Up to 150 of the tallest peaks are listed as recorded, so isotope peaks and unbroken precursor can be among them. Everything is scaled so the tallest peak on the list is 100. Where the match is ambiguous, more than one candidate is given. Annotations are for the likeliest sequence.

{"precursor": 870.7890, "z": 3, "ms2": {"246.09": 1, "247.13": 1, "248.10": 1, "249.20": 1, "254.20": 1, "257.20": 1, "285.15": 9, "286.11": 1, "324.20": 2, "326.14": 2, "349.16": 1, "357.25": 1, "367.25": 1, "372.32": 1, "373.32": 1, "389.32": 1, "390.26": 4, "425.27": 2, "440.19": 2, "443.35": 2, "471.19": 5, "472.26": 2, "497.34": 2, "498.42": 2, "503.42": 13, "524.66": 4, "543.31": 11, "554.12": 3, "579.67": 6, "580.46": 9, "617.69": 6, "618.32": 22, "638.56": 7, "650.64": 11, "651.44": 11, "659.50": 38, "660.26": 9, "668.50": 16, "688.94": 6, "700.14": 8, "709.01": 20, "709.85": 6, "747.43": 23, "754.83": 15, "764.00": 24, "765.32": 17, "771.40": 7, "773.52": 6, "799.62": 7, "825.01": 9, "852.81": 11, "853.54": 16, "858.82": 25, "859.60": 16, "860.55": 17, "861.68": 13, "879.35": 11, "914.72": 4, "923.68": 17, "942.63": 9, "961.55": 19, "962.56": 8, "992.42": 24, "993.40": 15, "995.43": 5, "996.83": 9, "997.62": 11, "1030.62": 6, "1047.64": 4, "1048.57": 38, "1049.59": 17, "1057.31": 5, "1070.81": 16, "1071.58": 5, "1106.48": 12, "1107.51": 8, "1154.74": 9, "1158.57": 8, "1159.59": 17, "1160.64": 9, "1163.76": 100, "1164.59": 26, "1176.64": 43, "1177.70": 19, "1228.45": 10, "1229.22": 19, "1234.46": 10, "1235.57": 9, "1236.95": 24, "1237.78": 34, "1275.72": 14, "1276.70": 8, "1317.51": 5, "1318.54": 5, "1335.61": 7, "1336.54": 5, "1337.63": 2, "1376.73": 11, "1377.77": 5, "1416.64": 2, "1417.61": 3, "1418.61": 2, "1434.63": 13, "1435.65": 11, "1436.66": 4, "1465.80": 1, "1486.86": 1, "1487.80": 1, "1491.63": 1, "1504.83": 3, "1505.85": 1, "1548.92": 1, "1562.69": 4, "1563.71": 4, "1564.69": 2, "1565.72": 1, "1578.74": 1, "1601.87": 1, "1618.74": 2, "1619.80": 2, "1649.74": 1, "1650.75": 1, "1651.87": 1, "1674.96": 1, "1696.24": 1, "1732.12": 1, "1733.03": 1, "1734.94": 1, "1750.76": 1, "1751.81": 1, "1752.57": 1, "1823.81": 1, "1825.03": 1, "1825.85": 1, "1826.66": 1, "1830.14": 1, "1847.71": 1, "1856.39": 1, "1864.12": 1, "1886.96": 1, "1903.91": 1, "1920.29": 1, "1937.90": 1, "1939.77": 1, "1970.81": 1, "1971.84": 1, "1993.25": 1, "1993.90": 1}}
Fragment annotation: y3 +K[Label:13C(6)15N(2)]VK[Label:13C(6)15N(2)] = 390.26; y4 +I = 503.42; y6 +ED = 747.43; y7 +I = 860.55; y8 +T = 961.55; y9 +S = 1048.57; y10 +Q = 1176.64; y11 +V = 1275.72; y11++ = 638.56; y12 +T = 1376.73; y12++ = 688.94; y13 +Q = 1504.83; y16++ +NLN = 923.68; y18++ +FF = 1070.81; y20++ +GE = 1163.76; y21++ +F = 1236.95; b2 +HF = 285.15; b4 +GE = 471.19; b6 +FF = 765.32; b7 +N = 879.35; b8 +L = 992.42; b9 +N = 1106.48; b10 +Q = 1234.46; b10++ = 617.69; b11 +T = 1335.61; b11++ = 668.50; b12 +V = 1434.63; b13 +Q = 1562.69; b14 +S = 1649.74; b15 +T = 1750.76; y9-H2O = 1030.62; y10-H2O = 1158.57; y10-NH3 = 1159.59; y20-H2O++ = 1154.74; b3-H2O = 324.20; b11-H2O = 1317.51; b11-NH3 = 1318.54; b11-H2O++ = 659.50; b12-H2O = 1416.64; b12-NH3 = 1417.61; b12-H2O++ = 709.01; y5 or b5 = 618.32; b17++ or y17++ = 996.83; b21++ or y21-H2O++ = 1228.45; b4 isotope = 472.26; y8 isotope = 962.56; b8 isotope = 993.40; y9 isotope = 1049.59; b9 isotope = 1107.51; y10-NH3 isotope = 1160.64; y10 isotope = 1177.70; b10 isotope = 1235.57; y11 isotope = 1276.70; b11 isotope = 1336.54; y12 isotope = 1377.77; b12-NH3 isotope = 1418.61; b12 isotope = 1435.65; y13 isotope = 1505.85; b13 isotope = 1563.71; b14 isotope = 1650.75; b15 isotope = 1751.81
Proposed sequence: HFGEFFNLNQTVQSTIEDIK[Label:13C(6)15N(2)]VK[Label:13C(6)15N(2)] (0.99)
Bonds covered: 16 of 21 | Source protein: Interferon-induced GTP-binding protein Mx2 (MX2, P20592) | Protein positions: 538-559 | Taxon: Homo sapiens | Neutral mass: 2609.345 Da

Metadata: organism=Homo sapiens. The sample: strain: 293T; material: cell lysate; extract: streptavidin affinity purification. Digestion protease: trypsin. The mass spectrometer used for acquisition was LTQ Orbitrap Velos. The fragment scans are low resolution (about ±0.5 m/z).